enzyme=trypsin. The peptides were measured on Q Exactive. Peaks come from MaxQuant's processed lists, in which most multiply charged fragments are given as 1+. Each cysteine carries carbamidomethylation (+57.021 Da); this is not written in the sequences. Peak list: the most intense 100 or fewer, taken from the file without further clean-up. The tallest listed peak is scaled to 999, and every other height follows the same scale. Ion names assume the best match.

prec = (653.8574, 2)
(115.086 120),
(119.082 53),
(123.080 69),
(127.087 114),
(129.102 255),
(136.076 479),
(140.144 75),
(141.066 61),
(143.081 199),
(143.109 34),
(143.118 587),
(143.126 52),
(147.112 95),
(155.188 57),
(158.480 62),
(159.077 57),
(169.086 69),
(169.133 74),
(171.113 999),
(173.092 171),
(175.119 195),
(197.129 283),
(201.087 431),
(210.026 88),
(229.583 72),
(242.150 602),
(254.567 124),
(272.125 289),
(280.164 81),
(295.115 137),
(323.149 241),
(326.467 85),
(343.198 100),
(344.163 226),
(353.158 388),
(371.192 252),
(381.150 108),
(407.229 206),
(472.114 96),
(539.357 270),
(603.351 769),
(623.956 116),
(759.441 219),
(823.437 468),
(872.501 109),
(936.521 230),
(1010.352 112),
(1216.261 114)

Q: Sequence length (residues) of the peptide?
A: The peptide is 12 residues long.

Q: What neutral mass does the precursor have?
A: 1305.700 Da, where the mass equals 2 times (m/z − 1.00728).

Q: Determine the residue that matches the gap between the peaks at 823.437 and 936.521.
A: The separation is 113.084, consistent with leucine or isoleucine (L/I) at residue mass 113.084.

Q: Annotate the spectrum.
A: y1 147.112, y3 407.229, y5 603.351, y7 823.437, y8 936.521, b2 171.113, b3 242.150, b4 371.192, y1-H2O 129.102, y5-CH4SO 539.357, y7-CH4SO 759.441, a2 143.118, a4 343.198, internal AA-CO 115.086, internal AA 143.081, internal PV-CO 169.133, internal AE-CO 173.092, internal PV 197.129, internal AE 201.087, internal AAE 272.125, internal PVM[Oxidation] 344.163, imm Y 136.076

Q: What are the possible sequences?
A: VAAEIGYPVM[Oxidation]IK
Probability correct: 0.99